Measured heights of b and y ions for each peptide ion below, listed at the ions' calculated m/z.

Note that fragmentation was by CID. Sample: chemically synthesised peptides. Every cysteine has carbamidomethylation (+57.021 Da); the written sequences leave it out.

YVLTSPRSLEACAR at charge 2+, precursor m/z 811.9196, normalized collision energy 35
* 246.156 [2] "y2"
* 263.139 [15] "b2"
* 376.223 [4] "b3"
* 406.187 [5] "y3"
* 409.232 [1] "b7^2+"
* 477.224 [89] "y4"
* 477.271 [89] "b4"
* 481.745 [3] "y8^2+"
* 509.290 [3] "b9^2+"
* 530.272 [24] "y9^2+"
* 573.788 [13] "y10^2+"
* 573.811 [13] "b10^2+"
* 606.266 [11] "y5"
* 609.330 [2] "b11^2+"
* 624.312 [10] "y11^2+"
* 661.356 [2] "b6"
* 680.854 [14] "y12^2+"
* 689.345 [4] "b12^2+"
* 719.350 [27] "y6"
* 730.388 [7] "y13^2+"
* 806.383 [20] "y7"
* 817.457 [3] "b7"
* 904.489 [5] "b8"
* 962.484 [1] "y8"
* 1017.573 [12] "b9"
* 1059.536 [4] "y9"
* 1146.568 [100] "y10"
* 1146.615 [100] "b10"
* 1217.652 [11] "b11"
* 1247.616 [2] "y11"
* 1360.700 [3] "y12"
* 1377.683 [7] "b12"
* 1448.720 [24] "b13"

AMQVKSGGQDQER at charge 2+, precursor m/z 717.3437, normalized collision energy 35
* 203.085 [2] "b2"
* 304.162 [1] "y2"
* 331.143 [27] "b3"
* 430.212 [12] "b4"
* 432.220 [19] "y3"
* 502.741 [8] "y9^2+"
* 547.247 [7] "y4"
* 552.276 [8] "y10^2+"
* 558.307 [5] "b5"
* 565.767 [2] "b11^2+"
* 616.305 [6] "y11^2+"
* 630.288 [1] "b12^2+"
* 645.339 [16] "b6"
* 675.306 [3] "y5"
* 681.825 [6] "y12^2+"
* 702.360 [5] "b7"
* 732.327 [8] "y6"
* 759.382 [1] "b8"
* 789.349 [35] "y7"
* 876.381 [100] "y8"
* 887.440 [3] "b9"
* 1002.467 [12] "b10"
* 1004.476 [41] "y9"
* 1103.544 [10] "y10"
* 1130.526 [1] "b11"
* 1231.603 [2] "y11"
* 1259.568 [3] "b12"

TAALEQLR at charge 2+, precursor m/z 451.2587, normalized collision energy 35
* 173.092 [31] "b2"
* 175.119 [5] "y1"
* 244.129 [26] "b3"
* 273.156 [1] "y4^2+"
* 288.203 [8] "y2"
* 357.213 [19] "b4"
* 365.216 [16] "y6^2+"
* 400.735 [2] "y7^2+"
* 416.262 [15] "y3"
* 486.256 [6] "b5"
* 545.304 [56] "y4"
* 614.314 [3] "b6"
* 658.388 [37] "y5"
* 727.398 [5] "b7"
* 729.425 [100] "y6"
* 800.462 [1] "y7"

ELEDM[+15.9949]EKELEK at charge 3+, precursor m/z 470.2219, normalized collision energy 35
* 147.113 [3] "y1"
* 195.123 [1] "y3^2+"
* 243.134 [18] "b2"
* 276.155 [3] "y2"
* 323.692 [3] "y5^2+"
* 372.177 [1] "b3"
* 388.213 [7] "y6^2+"
* 389.239 [11] "y3"
* 446.192 [3] "b7^2+"
* 461.731 [49] "y7^2+"
* 510.713 [6] "b8^2+"
* 518.282 [5] "y4"
* 519.245 [100] "y8^2+"
* 567.255 [13] "b9^2+"
* 583.766 [42] "y9^2+"
* 634.239 [1] "b5"
* 640.308 [18] "y10^2+"
* 646.377 [3] "y5"
* 763.281 [1] "b6"
* 775.420 [1] "y6"
* 891.376 [1] "b7"
* 1020.419 [1] "b8"